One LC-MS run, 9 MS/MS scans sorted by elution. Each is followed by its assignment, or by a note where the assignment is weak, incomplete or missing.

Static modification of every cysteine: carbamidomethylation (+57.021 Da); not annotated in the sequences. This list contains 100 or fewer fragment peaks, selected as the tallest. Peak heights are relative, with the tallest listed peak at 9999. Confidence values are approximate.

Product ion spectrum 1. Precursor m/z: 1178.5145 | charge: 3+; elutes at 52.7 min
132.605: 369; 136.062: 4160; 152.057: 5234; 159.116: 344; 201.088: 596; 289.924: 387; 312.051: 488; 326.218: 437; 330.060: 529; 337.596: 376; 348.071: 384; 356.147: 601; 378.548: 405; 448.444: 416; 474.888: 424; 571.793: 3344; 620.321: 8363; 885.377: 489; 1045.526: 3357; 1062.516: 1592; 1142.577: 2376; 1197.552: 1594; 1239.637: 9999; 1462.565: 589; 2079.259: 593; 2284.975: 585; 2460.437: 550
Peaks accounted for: y10+ at 1045.526; y11+ +P at 1142.577; y11++ at 571.793; y12+ +P at 1239.637; y12++ at 620.321; y20++ at 1062.516; internal AE at 201.088; internal PEE at 356.147
Best hit: EVAENQQNQSS(+79.97)DPEEEKGSQPPPAAESQSSLR - 30%; else EVAENQQNQS(+79.97)SDPEEEKGSQPPPAAESQSSLR - 30%

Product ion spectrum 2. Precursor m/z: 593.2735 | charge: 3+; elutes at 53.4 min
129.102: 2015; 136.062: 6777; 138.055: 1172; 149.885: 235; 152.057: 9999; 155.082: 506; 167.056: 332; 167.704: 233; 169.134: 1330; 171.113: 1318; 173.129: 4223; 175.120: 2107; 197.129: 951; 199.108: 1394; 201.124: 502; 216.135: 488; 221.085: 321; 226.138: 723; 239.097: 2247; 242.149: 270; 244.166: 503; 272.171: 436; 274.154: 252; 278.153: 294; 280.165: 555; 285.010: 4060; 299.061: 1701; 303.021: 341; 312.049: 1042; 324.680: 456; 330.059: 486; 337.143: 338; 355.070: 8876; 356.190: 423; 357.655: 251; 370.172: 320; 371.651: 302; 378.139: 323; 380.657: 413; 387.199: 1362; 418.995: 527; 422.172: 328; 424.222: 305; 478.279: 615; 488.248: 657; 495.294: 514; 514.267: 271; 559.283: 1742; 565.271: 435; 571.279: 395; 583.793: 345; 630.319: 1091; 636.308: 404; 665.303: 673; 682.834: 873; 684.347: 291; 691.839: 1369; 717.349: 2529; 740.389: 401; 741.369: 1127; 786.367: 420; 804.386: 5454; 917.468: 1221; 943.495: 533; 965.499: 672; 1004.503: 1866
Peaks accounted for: y1+ +R at 175.120; y3+ +PD at 387.199; y4+ +T at 488.248; y5+ +A at 559.283; y6+ +A at 630.319; y7+ +S at 717.349; y8+ +S at 804.386; y9+ +I at 917.468; y10+ +S at 1004.503; y11++ +H at 571.279; b2+ +TP at 199.108; y3-NH3+ at 370.172; y8-H2O+ at 786.367; y14-H3PO4++ at 691.839; y15-H3PO4++ at 741.369; b3-H2O+ at 280.165; b8-H2O++ at 422.172; a2+ at 171.113
Best hit: TPVAS(+79.97)THSISSAATPDR - 85%; else TPVAST(+79.97)HSISSAATPDR - 15%
Source protein: MAP/microtubule affinity-regulating kinase 3 (MARK3, P27448)

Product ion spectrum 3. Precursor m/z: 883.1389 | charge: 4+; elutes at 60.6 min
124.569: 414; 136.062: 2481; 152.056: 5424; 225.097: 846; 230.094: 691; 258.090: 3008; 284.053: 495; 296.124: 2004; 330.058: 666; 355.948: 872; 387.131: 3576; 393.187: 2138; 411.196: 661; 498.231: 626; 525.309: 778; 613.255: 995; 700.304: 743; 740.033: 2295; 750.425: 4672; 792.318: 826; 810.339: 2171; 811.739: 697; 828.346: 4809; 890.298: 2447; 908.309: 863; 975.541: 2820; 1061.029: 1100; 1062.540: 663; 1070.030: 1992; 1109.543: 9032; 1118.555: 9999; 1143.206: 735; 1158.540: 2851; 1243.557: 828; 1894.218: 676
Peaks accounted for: y4+ at 525.309; y6+ +PQ at 750.425; y8+ +PQ at 975.541; y21++ at 1158.540; b2+ +HS at 225.097; b4+ +SV at 411.196; b5+ +S at 498.231; b6+ +D at 613.255; b8+ +SQ at 828.346; y20-H3PO4++ at 1061.029; y21-H3PO4++ at 1109.543; b4-H2O+ at 393.187; b8-H2O+ at 810.339; internal PC-CO at 230.094; internal PC at 258.090; internal PCE at 387.131
Best hit: HSSVSDSQPCEPPSVGTEYSQGAS(+79.97)PQPQHQLK - 55%; else HSSVSDSQPCEPPSVGTEYS(+79.97)QGASPQPQHQLK - 10%; else HSSVSDSQPCEPPS(+79.97)VGTEYSQGASPQPQHQLK - 10%; else HSSVSDS(+79.97)QPCEPPSVGTEYSQGASPQPQHQLK - 5%
Source protein: Homeobox protein cut-like 1 (CUX1, P39880)

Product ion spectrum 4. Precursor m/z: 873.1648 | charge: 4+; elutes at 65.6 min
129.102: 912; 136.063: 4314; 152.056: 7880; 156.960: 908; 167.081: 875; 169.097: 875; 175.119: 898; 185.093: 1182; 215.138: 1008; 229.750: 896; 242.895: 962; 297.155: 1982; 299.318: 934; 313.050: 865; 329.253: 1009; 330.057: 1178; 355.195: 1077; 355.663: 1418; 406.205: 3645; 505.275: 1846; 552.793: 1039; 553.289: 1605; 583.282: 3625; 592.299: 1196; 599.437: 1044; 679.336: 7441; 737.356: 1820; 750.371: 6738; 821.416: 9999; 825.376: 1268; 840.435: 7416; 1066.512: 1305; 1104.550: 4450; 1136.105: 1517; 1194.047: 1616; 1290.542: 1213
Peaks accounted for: y1+ +R at 175.119; y4+ +GSS at 406.205; y5+ +V at 505.275; y6+ +S at 592.299; y7+ +S at 679.336; y8+ +A at 750.371; y9+ +A at 821.416; y12+ +PSV at 1104.550; y12++ at 552.793; b6+ at 583.282; internal PS-H2O at 167.081; internal PA at 169.097; internal PS at 185.093; internal QPA at 297.155; internal PSVA at 355.195
Best hit: TGQPAQPAPSAQQPPRPPAS(+79.97)PDEPSVAASSVGSSR - 65%; else TGQPAQPAPS(+79.97)AQQPPRPPASPDEPSVAASSVGSSR - 25%
Source protein: Microtubule cross-linking factor 2 (MTCL2, O94964)

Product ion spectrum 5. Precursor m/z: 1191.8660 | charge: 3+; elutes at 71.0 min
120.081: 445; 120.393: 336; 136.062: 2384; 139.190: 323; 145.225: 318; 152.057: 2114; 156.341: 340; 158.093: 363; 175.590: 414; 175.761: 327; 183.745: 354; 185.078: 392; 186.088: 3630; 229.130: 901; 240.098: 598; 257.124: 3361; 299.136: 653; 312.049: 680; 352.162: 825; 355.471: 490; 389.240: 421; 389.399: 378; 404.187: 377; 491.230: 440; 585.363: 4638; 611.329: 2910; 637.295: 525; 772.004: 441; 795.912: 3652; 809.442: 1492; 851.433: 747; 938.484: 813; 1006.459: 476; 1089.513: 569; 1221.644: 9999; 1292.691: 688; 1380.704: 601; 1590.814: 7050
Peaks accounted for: y3+ +LEK at 389.240; y5+ +PV at 585.363; y7+ +SH at 809.442; y8+ +E at 938.484; y11+ +PSV at 1221.644; y11++ at 611.329; y12+ +A at 1292.691; y15+ +PNS at 1590.814; y15++ at 795.912; b2+ +NA at 186.088; b3+ +A at 257.124; b4+ +F at 404.187; y16-NH3++ at 851.433; b3-NH3+ at 240.098; a2+ at 158.093; a3+ at 229.130; internal PNS at 299.136; internal PSVESH at 637.295; immonium F at 120.081
Best hit: NAAFGQSGGAGSDSNS(+79.97)PGNVQPNSAPSVESHPVLEK - 55%; else NAAFGQS(+79.97)GGAGSDSNSPGNVQPNSAPSVESHPVLEK - 10%; else NAAFGQSGGAGS(+79.97)DSNSPGNVQPNSAPSVESHPVLEK - 10%; else NAAFGQSGGAGSDS(+79.97)NSPGNVQPNSAPSVESHPVLEK - 10%
Source protein: YTH domain-containing family protein 1 (YTHDF1, Q9BYJ9)

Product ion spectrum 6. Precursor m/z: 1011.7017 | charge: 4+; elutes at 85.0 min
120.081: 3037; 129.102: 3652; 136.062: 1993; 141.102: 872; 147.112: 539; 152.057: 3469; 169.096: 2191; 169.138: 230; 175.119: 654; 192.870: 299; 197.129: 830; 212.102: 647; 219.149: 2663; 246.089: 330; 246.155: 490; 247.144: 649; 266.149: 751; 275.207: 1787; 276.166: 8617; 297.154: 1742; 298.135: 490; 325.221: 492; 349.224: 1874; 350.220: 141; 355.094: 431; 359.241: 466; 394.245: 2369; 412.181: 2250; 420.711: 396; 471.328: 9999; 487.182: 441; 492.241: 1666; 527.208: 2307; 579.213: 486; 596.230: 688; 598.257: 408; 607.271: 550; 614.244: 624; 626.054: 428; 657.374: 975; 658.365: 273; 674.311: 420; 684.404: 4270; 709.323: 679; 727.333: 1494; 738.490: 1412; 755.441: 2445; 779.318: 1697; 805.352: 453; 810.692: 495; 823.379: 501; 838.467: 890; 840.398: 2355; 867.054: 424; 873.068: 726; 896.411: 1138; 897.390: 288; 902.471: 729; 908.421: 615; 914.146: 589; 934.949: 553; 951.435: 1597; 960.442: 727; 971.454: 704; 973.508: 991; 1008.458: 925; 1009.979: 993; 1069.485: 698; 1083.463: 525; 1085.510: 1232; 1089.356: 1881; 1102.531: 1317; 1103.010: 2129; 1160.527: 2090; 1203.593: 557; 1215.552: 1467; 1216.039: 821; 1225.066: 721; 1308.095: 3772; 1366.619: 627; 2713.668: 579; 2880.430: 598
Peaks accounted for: y1+ +R at 175.119; y2+ +T at 276.166; y4+ +TD at 492.241; y5+ +D at 607.271; y7+ +GD at 779.318; y9+ +TK at 1008.458; y12+ +DDK at 1366.619; b2+ +FV at 247.144; y24-H3PO4++ at 1308.095; a2+ at 219.149; internal PAQ at 297.154; internal PAEN at 412.181; internal PAEND at 527.208; internal PAENDS at 614.244; immonium F at 120.081
Best hit: FVPAENDSILMNPAQDGEVQLS(+79.97)QNDDKTKGDDTDTR - 75%; else FVPAENDS(+79.97)ILMNPAQDGEVQLSQNDDKTKGDDTDTR - 10%
Source protein: TP53-binding protein 1 (TP53BP1, Q12888)

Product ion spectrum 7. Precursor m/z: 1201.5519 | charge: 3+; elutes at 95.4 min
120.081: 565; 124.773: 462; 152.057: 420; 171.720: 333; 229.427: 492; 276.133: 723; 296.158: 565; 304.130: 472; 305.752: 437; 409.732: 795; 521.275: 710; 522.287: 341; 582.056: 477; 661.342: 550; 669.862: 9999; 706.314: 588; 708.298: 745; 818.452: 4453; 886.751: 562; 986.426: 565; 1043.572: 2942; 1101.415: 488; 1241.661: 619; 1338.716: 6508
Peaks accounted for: y8+ at 818.452; y8++ at 409.732; y10+ +PQ at 1043.572; y10++ at 522.287; y12+ +PT at 1241.661; y13+ +P at 1338.716; y13++ at 669.862; y13-NH3++ at 661.342; b3-H2O+ at 304.130; internal FQ at 276.133; internal PPTPQ at 521.275; immonium F at 120.081
Best hit: SSFQITSVTTDY(+79.97)EGPGSPGASDPPTPQPPTGPPPR - 15%; else SSFQITSVTTDYEGPGS(+79.97)PGASDPPTPQPPTGPPPR - 15%; else S(+79.97)SFQITSVTTDYEGPGSPGASDPPTPQPPTGPPPR - 10%; else SS(+79.97)FQITSVTTDYEGPGSPGASDPPTPQPPTGPPPR - 5%

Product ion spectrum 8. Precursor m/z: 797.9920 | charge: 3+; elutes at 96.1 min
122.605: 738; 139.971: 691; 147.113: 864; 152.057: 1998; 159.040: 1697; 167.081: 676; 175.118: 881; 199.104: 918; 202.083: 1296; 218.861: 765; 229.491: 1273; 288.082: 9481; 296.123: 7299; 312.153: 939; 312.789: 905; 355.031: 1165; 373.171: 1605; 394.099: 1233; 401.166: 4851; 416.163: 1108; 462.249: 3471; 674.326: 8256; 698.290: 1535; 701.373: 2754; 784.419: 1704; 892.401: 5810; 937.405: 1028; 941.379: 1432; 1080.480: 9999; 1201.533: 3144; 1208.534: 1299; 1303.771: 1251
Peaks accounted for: y1+ +R at 175.118; y4+ +VMG at 462.249; y6+ +PD at 674.326; y8+ +SM at 892.401; y10+ +GM at 1080.480; y11+ +Q at 1208.534; b2+ +NS at 202.083; b4-H3PO4+ at 416.163; b7-H3PO4+ at 698.290; internal PDV at 312.153
Best hit: NSMT(+79.97)PNAPYQQGMSMPDVMGR - 80%; else NSMTPNAPY(+79.97)QQGMSMPDVMGR - 5%
Source protein: AT-rich interactive domain-containing protein 1B (ARID1B, Q8NFD5)

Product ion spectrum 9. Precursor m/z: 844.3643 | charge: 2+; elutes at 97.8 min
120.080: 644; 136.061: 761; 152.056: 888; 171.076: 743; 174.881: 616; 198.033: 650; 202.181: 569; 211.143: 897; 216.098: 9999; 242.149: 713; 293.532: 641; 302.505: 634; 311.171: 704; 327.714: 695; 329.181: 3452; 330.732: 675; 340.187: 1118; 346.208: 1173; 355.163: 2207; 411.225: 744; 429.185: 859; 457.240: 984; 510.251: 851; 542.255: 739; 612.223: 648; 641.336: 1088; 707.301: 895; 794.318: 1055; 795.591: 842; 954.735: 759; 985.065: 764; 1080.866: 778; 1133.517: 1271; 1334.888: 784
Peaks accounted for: b2+ +TN at 216.098; b3+ +L at 329.181; b4+ +Q at 457.240; y6-H3PO4+ at 707.301; y7-H3PO4+ at 794.318; y10-H3PO4+ at 1133.517; b3-H2O+ at 311.171; internal PL at 211.143; internal LQ at 242.149; internal PLE at 340.187; immonium F at 120.080
Best hit: TNLQPLESTQS(+79.97)QDF - 55%; else TNLQPLEST(+79.97)QSQDF - 25%; else TNLQPLES(+79.97)TQSQDF - 10%
Source protein: DNA replication complex GINS protein PSF2 (GINS2, Q9Y248)

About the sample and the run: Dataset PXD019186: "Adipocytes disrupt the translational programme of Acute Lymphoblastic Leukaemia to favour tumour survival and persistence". The sample was sourced from Homo sapiens. The sample: strain: Nalm-6; material: leukaemia cells isolated from co-culture; health: acute lymphoblastic leukaemia; medium: RPMI 1640 with 10% FBS; extract: phosphopeptides (TiO2 enrichment). Protease used: trypsin. MS used: Q Exactive.